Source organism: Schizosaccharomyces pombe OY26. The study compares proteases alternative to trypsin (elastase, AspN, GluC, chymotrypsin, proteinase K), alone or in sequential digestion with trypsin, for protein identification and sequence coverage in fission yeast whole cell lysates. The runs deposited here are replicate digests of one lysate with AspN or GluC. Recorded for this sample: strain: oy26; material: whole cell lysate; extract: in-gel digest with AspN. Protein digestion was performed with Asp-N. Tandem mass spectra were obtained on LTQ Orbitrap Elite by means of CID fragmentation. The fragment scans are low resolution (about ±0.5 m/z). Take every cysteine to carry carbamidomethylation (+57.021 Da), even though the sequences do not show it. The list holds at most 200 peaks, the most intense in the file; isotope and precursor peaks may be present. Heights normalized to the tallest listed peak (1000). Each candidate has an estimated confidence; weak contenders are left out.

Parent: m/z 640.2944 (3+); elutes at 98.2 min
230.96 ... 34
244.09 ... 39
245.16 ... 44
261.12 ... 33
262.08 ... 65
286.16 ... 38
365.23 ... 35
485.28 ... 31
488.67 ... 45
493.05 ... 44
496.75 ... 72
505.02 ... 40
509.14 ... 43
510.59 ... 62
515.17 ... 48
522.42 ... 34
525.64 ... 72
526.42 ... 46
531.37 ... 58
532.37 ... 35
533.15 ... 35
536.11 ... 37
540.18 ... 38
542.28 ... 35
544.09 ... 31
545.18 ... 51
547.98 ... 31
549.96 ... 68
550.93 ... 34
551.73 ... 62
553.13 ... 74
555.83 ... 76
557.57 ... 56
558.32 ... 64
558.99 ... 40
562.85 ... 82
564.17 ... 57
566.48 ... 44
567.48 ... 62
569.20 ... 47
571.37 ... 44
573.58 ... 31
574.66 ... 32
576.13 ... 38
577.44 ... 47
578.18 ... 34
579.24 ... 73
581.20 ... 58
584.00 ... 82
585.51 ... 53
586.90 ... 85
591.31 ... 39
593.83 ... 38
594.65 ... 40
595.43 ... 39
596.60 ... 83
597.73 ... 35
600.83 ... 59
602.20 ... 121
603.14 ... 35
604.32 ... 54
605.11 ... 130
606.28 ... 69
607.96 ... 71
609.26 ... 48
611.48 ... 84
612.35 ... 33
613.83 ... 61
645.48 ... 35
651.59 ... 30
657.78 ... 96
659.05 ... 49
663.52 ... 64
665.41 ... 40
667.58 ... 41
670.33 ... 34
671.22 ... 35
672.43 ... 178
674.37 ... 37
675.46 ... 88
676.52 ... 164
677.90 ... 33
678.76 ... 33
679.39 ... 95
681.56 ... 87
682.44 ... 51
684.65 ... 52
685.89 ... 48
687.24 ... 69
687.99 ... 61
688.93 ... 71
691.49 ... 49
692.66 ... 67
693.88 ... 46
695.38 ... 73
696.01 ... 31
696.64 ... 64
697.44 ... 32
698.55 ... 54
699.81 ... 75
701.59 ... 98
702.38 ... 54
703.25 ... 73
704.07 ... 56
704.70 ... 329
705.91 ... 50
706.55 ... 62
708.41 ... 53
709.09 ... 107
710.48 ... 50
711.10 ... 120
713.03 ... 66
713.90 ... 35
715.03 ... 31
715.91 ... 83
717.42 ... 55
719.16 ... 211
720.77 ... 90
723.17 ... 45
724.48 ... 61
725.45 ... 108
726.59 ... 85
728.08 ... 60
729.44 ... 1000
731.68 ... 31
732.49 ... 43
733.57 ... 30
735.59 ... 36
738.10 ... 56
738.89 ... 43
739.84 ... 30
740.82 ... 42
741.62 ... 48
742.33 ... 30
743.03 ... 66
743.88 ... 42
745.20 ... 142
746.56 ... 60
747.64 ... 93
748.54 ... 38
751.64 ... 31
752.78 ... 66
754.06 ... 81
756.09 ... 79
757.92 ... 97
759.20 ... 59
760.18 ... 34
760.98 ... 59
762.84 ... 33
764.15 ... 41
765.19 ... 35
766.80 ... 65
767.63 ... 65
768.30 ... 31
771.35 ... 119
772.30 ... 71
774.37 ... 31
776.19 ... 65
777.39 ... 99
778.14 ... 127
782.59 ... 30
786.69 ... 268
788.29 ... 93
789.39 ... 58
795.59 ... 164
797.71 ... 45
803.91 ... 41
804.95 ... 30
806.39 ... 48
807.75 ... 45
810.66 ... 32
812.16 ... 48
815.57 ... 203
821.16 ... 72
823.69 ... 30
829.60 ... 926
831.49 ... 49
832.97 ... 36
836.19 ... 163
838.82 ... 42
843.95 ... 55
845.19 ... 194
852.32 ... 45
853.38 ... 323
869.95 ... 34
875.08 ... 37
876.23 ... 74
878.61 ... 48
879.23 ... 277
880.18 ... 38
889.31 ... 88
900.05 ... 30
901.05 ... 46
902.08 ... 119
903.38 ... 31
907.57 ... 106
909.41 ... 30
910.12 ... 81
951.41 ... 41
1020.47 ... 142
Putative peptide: DDVDLEQIAAETHGYVGS, probability 0.99
Precursor mass error: +1.1 ppm; Share of listed intensity explained: 12%; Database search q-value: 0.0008; Source protein: Cell division cycle protein 48 (cdc48, Q9P3A7); Precursor neutral mass: 1917.861 Da; Order not shown by the fragments: D4-L5, Q7-Y15
Matched peaks:
- y13 2+, 681.56
- y15 2+, 795.59
- y16 2+, 845.19
- b6, 687.24
- b15 2+, 829.60
- b16 2+, 879.23
- b17 2+, 907.57